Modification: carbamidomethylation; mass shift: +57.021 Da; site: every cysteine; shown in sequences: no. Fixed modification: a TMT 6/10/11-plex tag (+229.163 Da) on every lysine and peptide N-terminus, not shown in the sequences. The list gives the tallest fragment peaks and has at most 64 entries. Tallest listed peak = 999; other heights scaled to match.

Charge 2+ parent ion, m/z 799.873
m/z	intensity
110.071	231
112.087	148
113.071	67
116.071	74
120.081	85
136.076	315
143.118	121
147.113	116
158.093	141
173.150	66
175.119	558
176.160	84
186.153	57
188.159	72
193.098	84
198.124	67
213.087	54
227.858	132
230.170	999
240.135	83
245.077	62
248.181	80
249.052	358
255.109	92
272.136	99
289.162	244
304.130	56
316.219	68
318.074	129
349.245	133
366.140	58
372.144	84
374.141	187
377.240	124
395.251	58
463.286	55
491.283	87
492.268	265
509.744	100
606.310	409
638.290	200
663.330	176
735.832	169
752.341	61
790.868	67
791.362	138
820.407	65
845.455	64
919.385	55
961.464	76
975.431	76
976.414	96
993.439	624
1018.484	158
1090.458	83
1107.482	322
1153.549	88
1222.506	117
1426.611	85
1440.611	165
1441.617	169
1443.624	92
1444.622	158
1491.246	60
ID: FN[Deamidated]NGPSNGYENR
Assignment confidence: uncertain, 50%
Competing matches: FNN[Deamidated]GPSNGYENR [uncertain, 50%]
The site of the modification is ambiguous.
Peaks accounted for for the first candidate:
175.119	y1
289.162	y2
638.290	y5
752.341	y6
993.439	y9
1107.482	y10
1222.506	y11
377.240	b1
492.268	b2
606.310	b3
663.330	b4
961.464	b7
1018.484	b8
158.093	y1-NH3
272.136	y2-NH3
919.385	y8-NH3
975.431	y9-H2O
976.414	y9-NH3
1090.458	y10-NH3
349.245	a1
790.868	precursor-H2O++
791.362	precursor-NH3++
112.087	Imm-R-NH3
120.081	Imm-F
136.076	Imm-Y
230.170	whole tag

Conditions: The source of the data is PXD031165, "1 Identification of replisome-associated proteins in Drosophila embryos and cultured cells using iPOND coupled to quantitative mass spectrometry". Organism: Drosophila melanogaster. The sample: extract: iPOND streptavidin pull-down of EdU-labelled nascent chromatin; multiplexed conditions: EdU pulse and thymidine chase replicates. Cleavage enzyme: trypsin. Fragmentation was carried out by HCD.